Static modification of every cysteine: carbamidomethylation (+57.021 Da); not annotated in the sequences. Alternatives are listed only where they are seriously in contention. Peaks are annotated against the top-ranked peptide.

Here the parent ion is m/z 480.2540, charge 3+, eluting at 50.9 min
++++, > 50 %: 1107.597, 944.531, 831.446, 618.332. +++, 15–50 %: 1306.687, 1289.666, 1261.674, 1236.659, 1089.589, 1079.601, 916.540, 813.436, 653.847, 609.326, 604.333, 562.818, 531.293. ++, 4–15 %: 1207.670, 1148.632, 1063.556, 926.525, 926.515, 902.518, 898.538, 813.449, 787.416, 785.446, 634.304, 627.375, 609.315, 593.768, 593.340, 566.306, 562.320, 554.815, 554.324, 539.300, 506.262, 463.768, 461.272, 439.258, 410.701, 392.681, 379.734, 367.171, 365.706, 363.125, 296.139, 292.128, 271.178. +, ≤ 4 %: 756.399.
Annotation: internal-YQ = 292.13, b3+ = 296.14, b7++ = 365.71, b4+ = 367.17, b9-H2O++ = 463.77, internal-TLYQ = 506.26, b6+ = 593.34, b11-H2O++ = 609.33, b11++ = 618.33, b12++ = 653.85, b8-H2O+ = 813.44, b8+ = 831.45, a9+ = 916.54, b9-H2O+ = 926.53, b9+ = 944.53, a10+ = 1079.60, b10-H2O+ = 1089.59, b10+ = 1107.60, b12-NH3+ = 1289.67, b12+ = 1306.69
Top candidate: TGHALLHTLYQAN
Match probability: 99%
Alternative assignments: none close
Molecular formula: C64H99N19O19; Monoisotopic mass: 1437.7365 Da; Precursor error: +2.6 ppm; Backbone bonds with an ion: 9 of 12; Peptide ends: one end was not made by the enzyme

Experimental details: Digest: trypsin. The instrument used was timsTOF HT.